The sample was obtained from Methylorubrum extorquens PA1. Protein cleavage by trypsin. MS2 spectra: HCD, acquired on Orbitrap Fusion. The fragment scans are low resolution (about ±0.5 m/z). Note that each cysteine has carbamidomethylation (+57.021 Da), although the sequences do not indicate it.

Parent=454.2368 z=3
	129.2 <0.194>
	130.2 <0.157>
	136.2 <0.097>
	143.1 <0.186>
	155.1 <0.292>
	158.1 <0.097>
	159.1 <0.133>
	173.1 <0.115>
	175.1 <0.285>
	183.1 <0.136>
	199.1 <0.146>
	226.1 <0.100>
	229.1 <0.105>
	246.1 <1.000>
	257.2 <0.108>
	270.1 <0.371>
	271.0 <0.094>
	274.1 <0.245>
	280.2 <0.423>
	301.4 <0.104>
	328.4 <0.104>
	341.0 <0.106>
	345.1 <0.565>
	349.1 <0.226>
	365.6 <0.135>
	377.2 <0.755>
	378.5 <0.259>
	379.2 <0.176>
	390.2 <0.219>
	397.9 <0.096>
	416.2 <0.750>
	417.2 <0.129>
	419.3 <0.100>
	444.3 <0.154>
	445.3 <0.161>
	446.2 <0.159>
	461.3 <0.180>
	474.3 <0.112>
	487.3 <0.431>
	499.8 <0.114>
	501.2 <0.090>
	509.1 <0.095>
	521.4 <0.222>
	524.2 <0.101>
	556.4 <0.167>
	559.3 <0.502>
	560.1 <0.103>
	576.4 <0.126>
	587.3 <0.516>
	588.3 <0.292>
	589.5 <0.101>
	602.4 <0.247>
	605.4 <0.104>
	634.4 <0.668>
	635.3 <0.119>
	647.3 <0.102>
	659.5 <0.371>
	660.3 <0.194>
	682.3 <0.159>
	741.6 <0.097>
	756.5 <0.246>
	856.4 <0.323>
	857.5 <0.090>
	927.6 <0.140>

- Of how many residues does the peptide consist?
  14 residues long.

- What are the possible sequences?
  EAGHPLPGDAAAVR (99%)

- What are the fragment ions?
  173.1 [a2 or y3²⁺], 175.1 [y1], 183.1 [b2-H2O], 257.2 [y2-NH3], 274.1 [y2], 345.1 [y3], 377.2 [b4-H2O], 416.2 [y4], 417.2 [y4 13C], 487.3 [y5], 509.1 [b11²⁺], 587.3 [b6-H2O], 602.4 [y6], 605.4 [b6], 659.5 [y7], 660.3 [y7 13C], 756.5 [y8]

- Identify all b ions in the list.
  b6 and b11.

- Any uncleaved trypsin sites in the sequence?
  None were missed.

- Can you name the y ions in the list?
  y1, y2, y3, y4, y5, y6, y7 and y8.